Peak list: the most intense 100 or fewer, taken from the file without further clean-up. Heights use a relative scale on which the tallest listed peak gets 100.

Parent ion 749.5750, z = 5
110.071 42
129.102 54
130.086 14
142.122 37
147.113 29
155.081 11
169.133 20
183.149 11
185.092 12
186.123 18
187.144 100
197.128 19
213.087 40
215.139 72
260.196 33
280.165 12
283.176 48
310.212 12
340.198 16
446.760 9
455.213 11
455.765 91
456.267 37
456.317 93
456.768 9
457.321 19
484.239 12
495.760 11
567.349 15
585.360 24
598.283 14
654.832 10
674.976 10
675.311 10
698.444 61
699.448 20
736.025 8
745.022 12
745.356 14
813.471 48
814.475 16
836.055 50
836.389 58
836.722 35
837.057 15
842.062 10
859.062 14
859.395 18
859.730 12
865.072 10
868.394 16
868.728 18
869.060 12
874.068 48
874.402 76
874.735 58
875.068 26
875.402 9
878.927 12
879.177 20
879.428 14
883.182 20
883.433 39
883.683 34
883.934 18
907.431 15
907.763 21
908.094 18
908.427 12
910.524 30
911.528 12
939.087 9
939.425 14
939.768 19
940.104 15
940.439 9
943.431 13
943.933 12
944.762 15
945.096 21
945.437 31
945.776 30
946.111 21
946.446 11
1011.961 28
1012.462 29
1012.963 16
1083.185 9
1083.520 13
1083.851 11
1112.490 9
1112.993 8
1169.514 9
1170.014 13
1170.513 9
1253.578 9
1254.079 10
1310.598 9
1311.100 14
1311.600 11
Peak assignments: 147.113 y1, 260.196 y2, 456.317 y4, 585.360 y5, 698.444 y6, 813.471 y7, 910.524 y8, 455.765 y8^2+, 1083.185 y29^3+, 215.139 b2, 907.431 b25^3+, 129.102 y1-18, 130.086 y1-17, 567.349 y5-18, 446.760 y8-18^2+, 197.128 b2-18, 187.144 a2, 155.081 int. PG, 185.092 int. PD-28, 186.123 int. GK, 213.087 int. PD, 283.176 int. PGK, 310.212 int. PIV, 340.198 int. PGKG, 455.213 int. PDLE, 484.239 int. PISAD, 598.283 int. PISADN, 110.071 immonium H, 456.267 y8^2+ M+1, 456.768 y8^2+ M+2, 457.321 y4 M+1, 699.448 y6 M+1, 814.475 y7 M+1, 907.763 b25^3+ M+1, 908.094 b25^3+ M+2, 908.427 b25^3+ M+3, 911.528 y8 M+1, 1083.520 y29^3+ M+1, 1083.851 y29^3+ M+2
Assignment: ITPGKGPIVTEEYHC[Carbamidomethyl]ASC[Carbamidomethyl]VHPISADNPDLEPVLK, probable, 90%
Elemental formula: C164H259N43O53S2
Calculated mass: 3742.8335 Da
Mass error: +1.4 ppm
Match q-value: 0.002
Taxon: Mus musculus
Observed mass: 3742.839 Da

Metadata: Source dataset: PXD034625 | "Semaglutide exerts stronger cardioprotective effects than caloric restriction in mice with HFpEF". Species: Mus musculus. Digestion was done with trypsin. Fragmentation used: HCD.